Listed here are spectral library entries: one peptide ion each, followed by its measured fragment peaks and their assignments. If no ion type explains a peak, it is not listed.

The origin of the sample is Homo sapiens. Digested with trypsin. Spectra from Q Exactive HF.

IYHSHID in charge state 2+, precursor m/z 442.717
86.097 ... 100 <immonium L/I>
88.040 ... 2 <immonium D>
110.072 ... 29 <immonium H>
136.076 ... 34 <immonium Y>
223.154 ... 2 <int. HI-CO>
225.098 ... 14 <int. HS>
247.129 ... 7 <y2>
249.160 ... 26 <a2>
251.150 ... 2 <int. HI>
277.154 ... 5 <b2>
301.129 ... 5 <int. YH>
304.642 ... 14 <y5^2>
319.656 ... 2 <b5^2>
338.181 ... 5 <int. SHI>
344.145 ... 3 <int. HSH-H2O>
362.155 ... 7 <int. HSH>
366.176 ... 2 <y3-H2O>
384.188 ... 15 <y3>
386.174 ... 8 <y6^2>
414.212 ... 4 <b3>
471.219 ... 12 <y4>
475.240 ... 5 <int. HSHI>
525.217 ... 4 <int. YHSH>
590.265 ... 4 <y5-H2O>
608.279 ... 14 <y5>
610.306 ... 5 <a5>
620.296 ... 2 <b5-H2O>
638.300 ... 7 <b5>
771.342 ... 2 <y6>
Probability: 0.95

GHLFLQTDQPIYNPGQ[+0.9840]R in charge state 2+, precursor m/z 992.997
175.118 ... 8 <y1>
195.088 ... 100 <b2>
308.171 ... 99 <b3>
427.247 ... 14 <a4>
441.211 ... 7 <y4-NH3>
455.238 ... 52 <b4>
458.236 ... 51 <y4>
540.326 ... 10 <a5>
568.324 ... 55 <b5>
572.280 ... 29 <y5>
696.384 ... 42 <b6>
735.340 ... 11 <y6>
912.448 ... 13 <b8>
945.477 ... 85 <y8>
1040.507 ... 23 <b9>
1056.511 ... 8 <y9-NH3>
1073.540 ... 65 <y9>
1188.562 ... 31 <y10>
1289.613 ... 70 <y11>
1400.654 ... 11 <y12-NH3>
1417.666 ... 59 <y12>
1530.754 ... 60 <y13>
1677.836 ... 62 <y14>
1790.907 ... 32 <y15>
Probability: 0.95

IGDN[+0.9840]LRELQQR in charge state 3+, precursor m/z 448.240
112.087 ... 2 <immonium R-NH3>
143.119 ... 2 <a2>
158.092 ... 5 <y1-NH3>
171.113 ... 7 <b2>
175.119 ... 15 <y1>
201.124 ... 5 <int. N[+0.9840]L-CO>
229.116 ... 2 <int. N[+0.9840]L>
303.176 ... 5 <y2>
431.239 ... 2 <y3>
471.777 ... 41 <y7^2>
529.292 ... 21 <y8^2>
586.804 ... 12 <y9^2>
606.806 ... 2 <y10-NH3^2>
615.315 ... 100 <y10^2>
673.368 ... 2 <y5>
812.435 ... 2 <y6-NH3>
Probability: 0.99